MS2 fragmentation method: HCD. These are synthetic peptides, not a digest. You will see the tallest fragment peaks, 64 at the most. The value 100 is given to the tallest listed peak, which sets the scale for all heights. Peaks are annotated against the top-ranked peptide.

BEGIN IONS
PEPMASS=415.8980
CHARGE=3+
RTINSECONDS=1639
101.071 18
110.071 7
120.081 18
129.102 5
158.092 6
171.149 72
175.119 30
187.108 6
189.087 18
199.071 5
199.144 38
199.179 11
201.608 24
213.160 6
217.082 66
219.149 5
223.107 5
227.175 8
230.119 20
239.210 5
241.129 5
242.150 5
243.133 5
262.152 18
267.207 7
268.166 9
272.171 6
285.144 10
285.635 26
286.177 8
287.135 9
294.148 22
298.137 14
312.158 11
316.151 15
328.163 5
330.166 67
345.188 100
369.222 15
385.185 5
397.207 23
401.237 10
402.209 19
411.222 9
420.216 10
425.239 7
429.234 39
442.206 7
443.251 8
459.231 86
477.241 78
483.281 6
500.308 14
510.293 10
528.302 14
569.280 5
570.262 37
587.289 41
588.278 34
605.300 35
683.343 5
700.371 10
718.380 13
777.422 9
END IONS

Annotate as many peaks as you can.
175.119 → y1 +R
262.152 → y2 +S
420.216 → y4 +GT
477.241 → y5 +G
605.300 → y6 +Q
718.380 → y7 +L
199.144 → b2 +VV
286.177 → b3 +S
528.302 → b5 +EL
158.092 → y1-17
345.188 → y3-18
402.209 → y4-18
201.608 → y4-18^2
459.231 → y5-18
230.119 → y5-18^2
587.289 → y6-18
588.278 → y6-17
294.148 → y6-18^2
700.371 → y7-18
268.166 → b3-18
397.207 → b4-18
510.293 → b5-18
171.149 → a2
500.308 → a5
187.108 → int VS
189.087 → int TS
199.071 → int SE-18
199.179 → int LL-28
217.082 → int SE
227.175 → int LL
242.150 → int LQ
243.133 → int EL
298.137 → int VSE-18
312.158 → int SEL-18
316.151 → int VSE
330.166 → int SEL
429.234 → int VSEL
443.251 → int SELL
101.071 → imm Q

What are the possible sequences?
VVSELLQGGTSR - 0.99

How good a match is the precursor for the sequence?
Calculated m/z 415.8981 implies an error of -0.2 ppm.

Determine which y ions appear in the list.
y1, y2, y4, y5, y6 and y7.

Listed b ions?
b2, b3 and b5.

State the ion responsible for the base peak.
Identity of m/z 345.188: y3-18 - the last 3 residues (TSR), charge 1+ after loss of water.